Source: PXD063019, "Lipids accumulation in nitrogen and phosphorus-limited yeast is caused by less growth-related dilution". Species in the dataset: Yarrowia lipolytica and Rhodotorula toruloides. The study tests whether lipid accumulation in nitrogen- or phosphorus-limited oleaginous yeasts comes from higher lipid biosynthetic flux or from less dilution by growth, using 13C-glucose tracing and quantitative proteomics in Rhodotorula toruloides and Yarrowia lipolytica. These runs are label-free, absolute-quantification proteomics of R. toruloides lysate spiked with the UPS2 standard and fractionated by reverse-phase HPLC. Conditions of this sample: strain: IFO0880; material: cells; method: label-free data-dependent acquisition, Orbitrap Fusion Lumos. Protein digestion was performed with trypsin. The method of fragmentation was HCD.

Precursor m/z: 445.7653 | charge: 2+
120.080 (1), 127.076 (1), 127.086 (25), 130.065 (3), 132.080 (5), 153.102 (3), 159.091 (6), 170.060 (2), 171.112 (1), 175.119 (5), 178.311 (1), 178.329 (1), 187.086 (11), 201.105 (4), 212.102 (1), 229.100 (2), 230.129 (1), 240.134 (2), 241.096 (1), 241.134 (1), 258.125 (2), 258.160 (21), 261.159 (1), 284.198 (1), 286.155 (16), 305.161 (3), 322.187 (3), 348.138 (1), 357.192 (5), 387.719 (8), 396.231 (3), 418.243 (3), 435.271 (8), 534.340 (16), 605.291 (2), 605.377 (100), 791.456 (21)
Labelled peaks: 175.12 (y1); 322.19 (y2); 435.27 (y3); 534.34 (y4); 605.38 (y5); 791.46 (y6); 396.23 (y6²⁺); 286.16 (b2); 357.19 (b3); 305.16 (y2-NH3); 418.24 (y3-NH3); 387.72 (y6-NH3²⁺); 258.16 (a2); 171.11 (internal AV); 230.13 (internal WA-CO); 258.13 (internal WA); 261.16 (internal LF); 284.20 (internal AVL); 120.08 (imm F); 159.09 (imm W)
Putative peptide: VWAVLFR, probability 99%
Modifications: none
Formula: C45H67N11O8
Calculated monoisotopic mass: 889.5174 Da
Mass error: -1.5 ppm
Bonds covered: 6 of 6
Residues the ladder does not order: none